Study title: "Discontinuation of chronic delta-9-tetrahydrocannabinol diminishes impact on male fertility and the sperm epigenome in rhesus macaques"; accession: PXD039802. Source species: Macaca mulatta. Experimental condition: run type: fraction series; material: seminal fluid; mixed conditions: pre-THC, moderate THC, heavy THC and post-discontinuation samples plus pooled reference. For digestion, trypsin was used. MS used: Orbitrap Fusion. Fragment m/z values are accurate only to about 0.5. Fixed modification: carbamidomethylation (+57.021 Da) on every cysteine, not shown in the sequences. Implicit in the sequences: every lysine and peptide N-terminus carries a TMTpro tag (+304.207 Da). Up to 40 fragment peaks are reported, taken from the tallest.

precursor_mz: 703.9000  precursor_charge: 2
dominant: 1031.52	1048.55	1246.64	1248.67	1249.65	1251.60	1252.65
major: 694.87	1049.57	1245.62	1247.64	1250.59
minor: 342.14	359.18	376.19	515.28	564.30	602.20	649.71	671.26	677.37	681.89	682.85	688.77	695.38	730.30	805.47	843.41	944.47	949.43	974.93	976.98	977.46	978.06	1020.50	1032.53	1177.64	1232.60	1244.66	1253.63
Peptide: ASTLQSGVPSR
Estimated probability: 99%
Molecular formula: C53[13C]7H104N16[15N]2O20; Calculated monoisotopic mass: 1405.7850 Da; Mass error: +0.3 ppm; Explained intensity: 38%; Cleavages seen: 9 of 10; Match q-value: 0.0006; Observed mass: 1405.785 Da; Stretches of unproven order: P9-S10
Interpreted peaks:
* 342.14 = y3-NH3
* 359.18 = y3
* 376.19 = b1
* 515.28 = y5
* 564.30 = b3
* 602.20 = y6
* 677.37 = b4
* 694.87 = precursor-H2O++
* 730.30 = y7
* 805.47 = b5
* 843.41 = y8
* 944.47 = y9
* 949.43 = b7
* 1031.52 = y10
* 1032.53 = y10 isotope
* 1048.55 = b8
* 1049.57 = b8 isotope
* 1232.60 = b10